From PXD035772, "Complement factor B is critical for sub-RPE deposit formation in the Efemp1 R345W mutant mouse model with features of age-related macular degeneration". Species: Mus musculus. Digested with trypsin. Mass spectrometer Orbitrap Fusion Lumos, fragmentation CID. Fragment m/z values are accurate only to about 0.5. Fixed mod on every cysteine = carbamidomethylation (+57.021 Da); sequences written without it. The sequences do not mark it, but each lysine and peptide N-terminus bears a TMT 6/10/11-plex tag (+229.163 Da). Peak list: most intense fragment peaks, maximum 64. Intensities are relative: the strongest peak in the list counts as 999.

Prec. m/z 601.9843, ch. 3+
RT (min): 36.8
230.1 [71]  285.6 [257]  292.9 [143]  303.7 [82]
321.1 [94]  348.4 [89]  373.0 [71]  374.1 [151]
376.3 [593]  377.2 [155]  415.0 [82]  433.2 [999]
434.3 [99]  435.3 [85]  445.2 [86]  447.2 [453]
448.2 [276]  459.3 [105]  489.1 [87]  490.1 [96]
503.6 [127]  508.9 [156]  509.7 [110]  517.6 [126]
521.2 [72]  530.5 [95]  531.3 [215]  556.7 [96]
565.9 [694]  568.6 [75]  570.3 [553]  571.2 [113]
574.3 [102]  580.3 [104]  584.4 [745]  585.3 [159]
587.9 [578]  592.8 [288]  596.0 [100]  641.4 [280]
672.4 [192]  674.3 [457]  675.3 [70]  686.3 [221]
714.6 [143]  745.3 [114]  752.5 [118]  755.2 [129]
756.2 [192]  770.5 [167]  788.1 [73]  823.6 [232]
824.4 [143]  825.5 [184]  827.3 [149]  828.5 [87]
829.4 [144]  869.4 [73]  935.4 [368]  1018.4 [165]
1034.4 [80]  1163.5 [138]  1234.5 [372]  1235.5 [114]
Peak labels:
376.3 → y(1)
433.2 → y(2)
570.3 → y(3)
285.6 → y(3)++
641.4 → y(4)
770.5 → y(5)
869.4 → y(6)
530.5 → y(7)++
565.9 → y(8)++
752.5 → y(12)++
674.3 → b(5)
745.3 → b(6)
373.0 → b(6)++
935.4 → b(7)
1034.4 → b(8)
1163.5 → b(9)
1234.5 → b(10)
686.3 → b(11)++
521.2 → y(7)-H2O++
459.3 → b(7)-H2O++
508.9 → b(8)-H2O++
531.3 → a(4)
596.0 → precursor-H2O+++
377.2 → y(1) isotope
434.3 → y(2) isotope
571.2 → y(3) isotope
675.3 → b(5) isotope
1235.5 → b(10) isotope
Proposed sequence: ASNGDAW[Trp->Kynurenin]VEAHGK
P(correct): 0.90
PTMs: oxidation to kynurenine on W7
Calculated monoisotopic mass: 1802.9317 Da
Intensity explained: 53%
Bonds covered: 9 of 12
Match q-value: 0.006
Taxon: Mus musculus
Order taken from the database: S2-D5